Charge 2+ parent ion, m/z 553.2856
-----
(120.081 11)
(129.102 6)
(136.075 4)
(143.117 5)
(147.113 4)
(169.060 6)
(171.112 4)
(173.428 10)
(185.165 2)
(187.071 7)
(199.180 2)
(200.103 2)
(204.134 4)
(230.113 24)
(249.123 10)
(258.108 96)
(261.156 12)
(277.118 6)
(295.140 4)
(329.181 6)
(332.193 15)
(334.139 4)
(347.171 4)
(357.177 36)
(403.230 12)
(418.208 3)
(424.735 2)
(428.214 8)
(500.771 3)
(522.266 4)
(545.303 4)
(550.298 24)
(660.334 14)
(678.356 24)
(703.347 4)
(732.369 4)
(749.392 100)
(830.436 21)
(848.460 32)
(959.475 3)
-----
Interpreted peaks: 749.392 is y8+; 258.108 is b3+; 357.177 is b4+; 848.460 is y9+; 678.356 is y7+; 230.113 is a3+; 550.298 is y6+; 332.193 is y4+; 261.156 is y3+; 403.230 is y5+; 120.081 is imm. F; 428.214 is b5+; 187.071 is b2+; 129.102 is y1-H2O+; 169.060 is b2-H2O+; 329.181 is a4+; 143.117 is internal AV-CO; 703.347 is b7+; 147.113 is y1+; 171.112 is internal AV; 204.134 is y2+; 732.369 is y8-NH3+; 347.171 is internal AQF; 418.208 is internal AQFA; 424.735 is y9++; 200.103 is internal AQ
Proposed sequence: [+27.9949]-TGAVAQFAAGGK - highly likely
PTMs: formylation on the N-terminus
Chemical formula: C48H76N14O16
Precursor error: +0.2 ppm
Intensity explained: 84%
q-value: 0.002
Neutral mass: 1104.557 Da
Residues whose order the peaks leave open: T1-G2

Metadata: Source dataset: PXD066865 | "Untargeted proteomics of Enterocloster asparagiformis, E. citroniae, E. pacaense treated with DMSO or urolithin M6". Recorded for this sample: material: cell lysate; treatment: vehicle (DMSO); time: 4 h. The digesting enzyme was trypsin. The instrument used was Orbitrap Fusion.